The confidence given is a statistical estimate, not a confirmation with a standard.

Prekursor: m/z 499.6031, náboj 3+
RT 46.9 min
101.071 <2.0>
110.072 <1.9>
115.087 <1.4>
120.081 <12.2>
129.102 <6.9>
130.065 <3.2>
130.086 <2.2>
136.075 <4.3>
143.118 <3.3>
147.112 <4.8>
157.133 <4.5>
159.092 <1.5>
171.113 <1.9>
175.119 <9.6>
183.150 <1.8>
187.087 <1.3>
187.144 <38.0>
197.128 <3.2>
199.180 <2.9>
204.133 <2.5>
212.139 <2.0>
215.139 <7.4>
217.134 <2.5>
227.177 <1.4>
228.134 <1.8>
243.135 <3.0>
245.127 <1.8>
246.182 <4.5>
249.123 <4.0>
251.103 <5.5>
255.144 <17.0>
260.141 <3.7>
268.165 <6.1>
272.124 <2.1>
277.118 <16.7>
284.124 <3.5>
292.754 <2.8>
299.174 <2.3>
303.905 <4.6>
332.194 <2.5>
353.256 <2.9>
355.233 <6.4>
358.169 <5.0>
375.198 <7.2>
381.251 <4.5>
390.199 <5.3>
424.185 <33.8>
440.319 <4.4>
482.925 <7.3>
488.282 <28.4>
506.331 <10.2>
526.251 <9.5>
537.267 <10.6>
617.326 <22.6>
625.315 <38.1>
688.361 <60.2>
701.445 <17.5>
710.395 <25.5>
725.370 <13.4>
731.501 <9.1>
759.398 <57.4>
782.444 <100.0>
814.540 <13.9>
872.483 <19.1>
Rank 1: LEDPAVLAAELAER
Conf.: 99%
Close rivals: none close
Monoisotopic mass: 1495.7882 Da
Intensity explained: 40%
Bond coverage: 9 of 13
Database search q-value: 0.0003
Neutral mass: 1495.787 Da
Fragment matches:
y6	688.361
y7	759.398
b6	625.315
y4	488.282
y5	617.326
y8	872.483
y1	175.119
b5	526.251
a2	215.139
y3	375.198
int. AVLA	355.233
int. PAV	268.165
y3-NH3	358.169
int. PAVL	381.251
int. DPA	284.124
b2	243.135
int. AAE	272.124

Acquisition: Sample: Polytomella sp. SAG 198.80. Conditions of this sample: strain: SAG 198.80; material: cells; medium: HBP medium with butyrate (1 gC/L); time: exponential growth phase. Digestion: trypsin. Data were collected on Q Exactive HF.